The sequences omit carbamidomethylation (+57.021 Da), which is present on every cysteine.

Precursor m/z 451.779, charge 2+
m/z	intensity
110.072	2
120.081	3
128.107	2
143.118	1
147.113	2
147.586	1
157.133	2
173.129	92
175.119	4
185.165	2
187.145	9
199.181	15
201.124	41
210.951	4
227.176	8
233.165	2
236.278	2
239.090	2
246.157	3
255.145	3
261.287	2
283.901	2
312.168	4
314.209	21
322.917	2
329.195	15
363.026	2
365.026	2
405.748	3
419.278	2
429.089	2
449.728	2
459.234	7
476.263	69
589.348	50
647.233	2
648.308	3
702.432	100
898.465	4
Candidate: SILLFGPR
Est. probability: 0.55
Other contenders: TVLLFGPR (0.45)
Peak annotations, assuming the first:
120.081: immonium F
173.129: a(2)
175.119: y(1)
199.181: IL-CO internal
201.124: b(2)
227.176: IL internal
255.145: y(2)-NH3
312.168: y(3)-NH3
314.209: b(3)
329.195: y(3)
459.234: y(4)-NH3
476.263: y(4)
589.348: y(5)
702.432: y(6)

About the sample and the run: The sample derives from Homo sapiens. Cleavage enzyme: trypsin. The technique used to fragment the peptides was HCD.